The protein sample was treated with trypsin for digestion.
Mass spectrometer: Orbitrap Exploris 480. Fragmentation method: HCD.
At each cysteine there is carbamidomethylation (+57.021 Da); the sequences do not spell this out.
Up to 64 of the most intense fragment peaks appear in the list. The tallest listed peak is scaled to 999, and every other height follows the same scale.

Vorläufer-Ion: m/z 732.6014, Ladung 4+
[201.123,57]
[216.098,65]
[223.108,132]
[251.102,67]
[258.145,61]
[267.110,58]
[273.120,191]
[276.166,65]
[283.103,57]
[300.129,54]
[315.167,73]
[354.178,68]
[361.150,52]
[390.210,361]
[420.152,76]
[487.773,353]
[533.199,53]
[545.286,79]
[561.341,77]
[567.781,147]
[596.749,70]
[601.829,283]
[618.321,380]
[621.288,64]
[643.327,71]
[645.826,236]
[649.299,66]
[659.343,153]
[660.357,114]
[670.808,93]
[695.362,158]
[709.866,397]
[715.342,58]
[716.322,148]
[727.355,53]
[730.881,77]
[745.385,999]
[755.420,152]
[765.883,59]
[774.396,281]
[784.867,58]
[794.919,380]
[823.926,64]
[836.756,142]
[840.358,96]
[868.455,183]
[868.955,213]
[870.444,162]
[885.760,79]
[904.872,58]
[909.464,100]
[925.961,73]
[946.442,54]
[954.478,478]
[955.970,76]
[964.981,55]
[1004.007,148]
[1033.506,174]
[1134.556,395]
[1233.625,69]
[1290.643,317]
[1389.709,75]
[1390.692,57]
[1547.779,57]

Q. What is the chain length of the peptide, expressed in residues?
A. 28 residues in total.

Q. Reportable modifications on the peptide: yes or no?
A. Yes, modified as follows: oxidation on M4.

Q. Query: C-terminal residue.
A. R, arginine.

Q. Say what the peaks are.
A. internal TV (201.123) | b3 (273.120) | b4 (420.152) | y9^2 (487.773) | y10^2 (545.286) | b12^2 (596.749) | y11^2 (601.829) | y12^2 (659.343) | y13^2 (709.866) | y14^2 (745.385) | y15^2 (794.919) | y24^3 (836.756) | y16^2 (868.455) | y16^2 iso1 (868.955) | y25^3 (885.760) | y17^2 (925.961) | y18^2 (954.478) | y19^2 (1004.007)

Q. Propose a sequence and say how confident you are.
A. TGNM[Oxidation]GSNDKVGDFVATDLDTGRPSTTVR 0.99

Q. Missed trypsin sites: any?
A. 1; cleavage was missed after K9.

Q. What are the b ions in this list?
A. b3, b4 and b12.

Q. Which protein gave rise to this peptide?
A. Desmoglein-1 (DSG1, Q02413), residues 395 to 422.

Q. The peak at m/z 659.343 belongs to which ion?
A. The peak at m/z 659.343 is assigned to y12^2, which represents the last 12 residues (DLDTGRPSTTVR), charge 2+.